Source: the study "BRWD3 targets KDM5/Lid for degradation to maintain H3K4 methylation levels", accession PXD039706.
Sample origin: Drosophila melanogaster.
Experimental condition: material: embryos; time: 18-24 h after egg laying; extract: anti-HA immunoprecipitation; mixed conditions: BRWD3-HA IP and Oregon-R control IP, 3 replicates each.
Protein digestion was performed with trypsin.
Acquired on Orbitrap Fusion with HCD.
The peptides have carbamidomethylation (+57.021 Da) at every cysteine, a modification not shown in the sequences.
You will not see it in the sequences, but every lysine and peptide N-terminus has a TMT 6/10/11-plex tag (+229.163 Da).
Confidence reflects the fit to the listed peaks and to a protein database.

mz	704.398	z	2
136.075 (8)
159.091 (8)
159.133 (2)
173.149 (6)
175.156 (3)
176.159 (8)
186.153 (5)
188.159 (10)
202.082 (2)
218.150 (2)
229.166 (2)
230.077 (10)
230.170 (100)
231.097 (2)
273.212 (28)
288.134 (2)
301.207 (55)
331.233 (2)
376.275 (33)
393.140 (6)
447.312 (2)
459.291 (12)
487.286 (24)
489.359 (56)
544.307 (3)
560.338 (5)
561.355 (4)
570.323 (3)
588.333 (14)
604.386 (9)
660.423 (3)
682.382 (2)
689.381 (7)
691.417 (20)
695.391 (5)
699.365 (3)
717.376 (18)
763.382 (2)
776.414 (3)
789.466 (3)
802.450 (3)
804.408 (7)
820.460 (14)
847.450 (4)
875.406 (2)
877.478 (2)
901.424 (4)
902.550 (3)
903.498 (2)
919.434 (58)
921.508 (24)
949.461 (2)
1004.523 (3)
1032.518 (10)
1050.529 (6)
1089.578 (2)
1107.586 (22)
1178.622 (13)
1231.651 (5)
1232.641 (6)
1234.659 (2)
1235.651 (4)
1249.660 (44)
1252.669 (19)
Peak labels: {"376.28": "y1 +K", "489.36": "y2 +L", "604.39": "y3 +D", "691.42": "y4 +S", "820.46": "y5 +E", "921.51": "y6 +T", "1107.59": "y7 +W", "301.21": "b1 +A", "487.29": "b2 +W", "588.33": "b3 +T", "717.38": "b4 +E", "804.41": "b5 +S", "919.43": "b6 +D", "1032.52": "b7 +L", "802.45": "y5-H2O", "903.50": "y6-H2O", "1089.58": "y7-H2O", "570.32": "b3-H2O", "699.37": "b4-H2O", "901.42": "b6-H2O", "273.21": "a1", "459.29": "a2", "560.34": "a3", "689.38": "a4", "776.41": "a5", "1004.52": "a7", "695.39": "p-H2O 2+", "231.10": "internal-TE", "288.13": "internal-WT", "159.09": "immonium W", "230.17": "intact tag"}
Sequence: AWTESDLK, 0.99
Modified residues: only the fixed ones
Formula: C58[13C]8H104N12[15N]2O19
Monoisotopic mass: 1406.7811 Da
Backbone bonds with an ion: 7 of 7
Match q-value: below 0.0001
Protein: Large ribosomal subunit protein eL14 (RpL14, P55841)
Residues: 76-83
Protein's organism: Drosophila melanogaster
Measured neutral mass: 1406.781 Da
Stretches of unproven order: none